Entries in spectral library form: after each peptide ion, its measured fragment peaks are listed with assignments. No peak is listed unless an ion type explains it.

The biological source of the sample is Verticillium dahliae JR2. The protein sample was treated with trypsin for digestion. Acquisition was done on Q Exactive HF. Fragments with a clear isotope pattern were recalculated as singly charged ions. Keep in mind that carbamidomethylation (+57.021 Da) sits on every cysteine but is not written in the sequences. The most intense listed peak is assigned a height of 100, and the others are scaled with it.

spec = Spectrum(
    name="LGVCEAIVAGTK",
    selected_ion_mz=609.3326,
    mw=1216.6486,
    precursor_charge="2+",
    mz_array=[84.045,84.081,86.097,102.055,129.102,130.087,133.043,143.118,147.113,157.097,171.113,230.150,248.160,260.107,262.085,270.181,290.080,317.128,358.208,361.118,376.218,460.186,474.202,474.744,475.291,588.371,659.411,788.453,930.471,948.482,1047.546,1104.578],
    intensity_array=[13.8,19.1,90.5,4.2,59.7,16.1,42.4,18.7,21.9,9.4,82.9,6.0,18.5,14.1,12.4,19.2,30.2,8.7,3.7,34.1,68.7,6.7,12.4,10.5,43.0,33.7,66.7,63.2,6.0,100.0,10.0,31.4],
    ion=["imm(E-18)","imm(K-17)","imm(L/I)","imm(E)","y1-18","y1-17","imm(C(cam))","a2","y1","int. GV","b2","y2-18","y2","int. VC","int. CE-28","b3","int. CE","int. GVC","y4-18","int. CEA","y4","int. VCEA","int. CEAI","y9^2+","y5","y6","y7","y8","y9-18","y9","y10","y11"]
)
Est. probability: 99%

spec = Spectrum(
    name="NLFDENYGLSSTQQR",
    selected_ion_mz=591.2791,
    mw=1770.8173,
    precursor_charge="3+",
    mz_array=[136.076,143.118,158.092,171.112,173.128,175.119,183.113,200.139,201.124,221.092,228.135,230.112,235.107,244.093,245.077,263.102,278.113,286.150,303.176,359.120,375.200,431.234,506.189,532.284,619.316,689.325,706.349,716.297,733.314,819.429,858.438,859.447,876.454,936.380],
    intensity_array=[100.0,12.3,3.1,2.4,3.5,28.9,13.1,73.3,6.0,3.1,16.6,2.5,2.4,3.7,10.8,7.7,3.1,4.4,10.2,7.3,11.8,11.7,3.7,24.5,49.4,8.1,95.6,3.7,8.8,20.3,3.3,3.4,33.3,5.3],
    ion=["imm(Y)","int. GL-28","y1-17","int. GL","int. LS-28","y1","int. LS-18","a2","int. LS","int. YG","b2","int. TQ","int. FD-28","int. EN","int. DE","int. FD","int. NY","y2-17","y2","int. DEN","b3","y3","int. FDEN","y4","y5","y6-17","y6","b6-17","b6","y7","y8-18","y8-18 isotope","y8","b8-17"]
)
Est. probability: 99%

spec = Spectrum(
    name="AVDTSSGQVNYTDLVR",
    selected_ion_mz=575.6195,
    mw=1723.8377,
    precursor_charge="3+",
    mz_array=[136.076,143.118,171.113,175.119,217.082,387.271,502.302,603.348,766.407,880.446,979.505],
    intensity_array=[53.9,100.0,40.2,55.1,13.8,38.7,29.0,52.1,37.6,52.6,13.4],
    ion=["imm(Y)","a2","b2","y1","int. DT","y3","y4","y5","y6","y7","y8"]
)
Est. probability: 99%

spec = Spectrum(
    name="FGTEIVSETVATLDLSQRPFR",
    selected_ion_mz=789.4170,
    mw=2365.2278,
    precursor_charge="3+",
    mz_array=[175.119,177.102,197.129,201.124,203.103,205.097,213.087,215.140,231.097,243.134,288.136,300.119,306.145,318.130,326.171,344.183,401.205,407.192,417.176,419.241,435.187,520.276,530.261,548.273,629.334,773.405,886.487,903.516,1001.516,1114.599,1215.654,1232.675,1286.683,1303.705,1402.785,1503.829,1632.870,1701.893,1719.901,1800.965,1818.969,1914.045,1932.053,2043.088,2061.095,2162.150,2219.159],
    intensity_array=[4.4,3.0,1.7,2.5,3.3,9.1,6.3,2.5,9.2,2.5,10.0,1.9,9.7,2.2,3.8,3.8,4.9,2.4,15.4,7.3,9.9,7.8,8.5,3.6,2.9,3.6,2.8,31.8,4.4,2.6,3.7,3.0,4.8,10.8,7.7,17.9,16.2,4.1,94.0,7.0,100.0,1.7,46.1,4.6,22.4,5.5,15.0],
    ion=["y1","a2","int. TL-18","int. TV","int. TE-28","b2","int. TE-18","int. TL","int. TE","int. EI","b3-18","int. SET-18","b3","int. SET","int. TEI-18","int. TEI","int. GTEI","a4","b4-18","y3","b4","a5","b5-18","b5","b6-18","y6-17","y7-17","y7","y8-17","y9-17","y10-17","y10","y11-17","y11","y12","y13","y14","y15-18","y15","y16-18","y16","y17-18","y17","y18-18","y18","y19","y20"]
)
Est. probability: 99%

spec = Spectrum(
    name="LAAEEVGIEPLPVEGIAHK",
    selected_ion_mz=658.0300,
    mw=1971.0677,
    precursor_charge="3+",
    mz_array=[143.118,147.113,157.134,169.134,171.113,173.092,183.149,185.129,197.129,201.088,209.103,211.145,215.138,227.104,243.134,256.166,259.092,272.124,284.171,286.140,300.155,326.172,330.130,340.188,355.208,358.161,383.192,385.208,399.222,401.168,415.182,429.198,468.287,496.274,514.252,525.316,567.315,613.322,636.346,643.357,652.334,654.357,670.340,753.429,783.427,832.464,850.479,912.470,1060.614,1171.644,1189.650,1359.772],
    intensity_array=[12.5,4.4,16.2,18.1,6.5,4.1,22.4,21.7,9.9,14.7,4.6,11.2,1.7,3.3,3.7,7.0,7.0,3.4,10.0,3.8,4.3,4.4,12.0,3.0,11.2,2.9,4.6,3.6,4.6,5.3,1.6,2.9,3.2,4.4,4.3,13.5,4.4,4.9,4.8,1.7,2.8,18.7,12.6,6.8,6.1,3.7,100.0,9.2,43.9,5.1,2.7,2.3],
    ion=["int. GI-28","y1","a2","int. PV-28","int. GI","int. AE-28","int. PL-28","b2","int. PV","int. AE","int. AH","int. PL","int. IE-28","int. EP","int. IE","b3","int. EE","int. AAE","y2","int. EVG","int. GIE","int. PVE","int. AEE","int. IEP","y3","int. EEV","int. PVEG","b4","int. EVGI","int. AAEE","int. EEVG","int. AEEV","y4","int. PVEGI","b5","y5","int. PVEGIA","b6","y6-18","y12-17^2+","b7-18","y6","b7","y7","b8","y8-18","y8","b9","y10","y11-18","y11","y13"]
)
Est. probability: 99%